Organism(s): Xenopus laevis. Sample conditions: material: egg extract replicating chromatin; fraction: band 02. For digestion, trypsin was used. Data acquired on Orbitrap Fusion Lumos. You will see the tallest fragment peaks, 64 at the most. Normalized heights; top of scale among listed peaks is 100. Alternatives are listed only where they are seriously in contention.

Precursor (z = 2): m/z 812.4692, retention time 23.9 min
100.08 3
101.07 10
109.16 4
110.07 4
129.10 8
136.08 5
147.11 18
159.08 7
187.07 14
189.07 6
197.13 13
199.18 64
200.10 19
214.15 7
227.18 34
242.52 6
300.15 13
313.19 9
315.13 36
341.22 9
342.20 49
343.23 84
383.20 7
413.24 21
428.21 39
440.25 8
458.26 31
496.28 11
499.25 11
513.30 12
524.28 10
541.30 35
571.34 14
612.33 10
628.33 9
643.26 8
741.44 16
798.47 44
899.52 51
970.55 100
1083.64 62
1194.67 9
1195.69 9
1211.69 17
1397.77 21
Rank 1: LLDAQLATGGIIDPVK
Est. probability: 99%
Molecular formula: C73H126N18O23
Calculated monoisotopic mass: 1622.9243 Da
Precursor mass error: -0.3 ppm
Explained intensity: 88%
Backbone bonds with an ion: 11 of 15
Measured neutral mass: 1622.924 Da
Stretches of unproven order: G9-I11, P14-V15
Interpreted peaks: y1 147.11; y3 343.23; y4 458.26; y5 571.34; y8 798.47; y9 899.52; y10 970.55; y11 1083.64; y12 1211.69; y14 1397.77; b2 227.18; b3 342.20; b4 413.24; b5 541.30; y1-H2O 129.10; y4-H2O 440.25; y12-NH3 1194.67; b5-NH3 524.28; a2 199.18; a5 513.30; TG internal 159.08; DA internal 187.07; PV internal 197.13; AQ internal 200.10; LDA internal 300.15; AQL internal 313.19; DAQ internal 315.13; GGII internal 341.22; LDAQ internal 428.21; Imm-Q 101.07